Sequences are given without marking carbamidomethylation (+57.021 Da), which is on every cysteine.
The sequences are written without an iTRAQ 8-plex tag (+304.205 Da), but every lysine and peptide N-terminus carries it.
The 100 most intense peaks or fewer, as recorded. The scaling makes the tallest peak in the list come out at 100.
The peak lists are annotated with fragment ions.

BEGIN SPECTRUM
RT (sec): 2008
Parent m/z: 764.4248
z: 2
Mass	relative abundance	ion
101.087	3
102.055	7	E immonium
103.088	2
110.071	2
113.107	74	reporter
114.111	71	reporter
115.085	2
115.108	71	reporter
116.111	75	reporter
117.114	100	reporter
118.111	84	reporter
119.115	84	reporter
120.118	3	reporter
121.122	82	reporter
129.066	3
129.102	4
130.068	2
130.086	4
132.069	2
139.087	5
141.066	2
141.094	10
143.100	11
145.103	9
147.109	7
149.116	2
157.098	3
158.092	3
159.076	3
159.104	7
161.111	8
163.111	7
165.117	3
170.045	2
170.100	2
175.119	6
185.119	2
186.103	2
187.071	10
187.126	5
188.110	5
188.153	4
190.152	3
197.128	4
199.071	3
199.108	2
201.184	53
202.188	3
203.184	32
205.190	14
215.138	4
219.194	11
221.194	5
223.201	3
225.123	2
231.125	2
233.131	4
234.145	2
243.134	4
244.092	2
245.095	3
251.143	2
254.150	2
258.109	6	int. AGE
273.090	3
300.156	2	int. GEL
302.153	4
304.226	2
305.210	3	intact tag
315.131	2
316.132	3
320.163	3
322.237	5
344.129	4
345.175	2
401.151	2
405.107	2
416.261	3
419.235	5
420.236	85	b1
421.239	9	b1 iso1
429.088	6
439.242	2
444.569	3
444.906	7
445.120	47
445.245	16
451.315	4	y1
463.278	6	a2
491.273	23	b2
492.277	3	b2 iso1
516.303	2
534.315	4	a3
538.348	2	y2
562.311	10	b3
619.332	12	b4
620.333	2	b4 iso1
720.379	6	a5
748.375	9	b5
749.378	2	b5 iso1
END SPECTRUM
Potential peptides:
  DAAGELESK [99%]
Molecular formula: C51[13C]14H110N16[15N]2O23
Calculated mass: 1526.8402 Da
Cleavages seen: 7 of 8
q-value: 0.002
Protein match: Choline kinase alpha (Chka, Q01134)
Location: 37-45
Measured neutral mass: 1526.835 Da

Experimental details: Origin (species): Rattus rattus. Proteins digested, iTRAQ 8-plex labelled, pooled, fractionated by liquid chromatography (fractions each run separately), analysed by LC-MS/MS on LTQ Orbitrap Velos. Digestion protease: trypsin. Precursors were fragmented using HCD; instrument: LTQ Orbitrap Velos.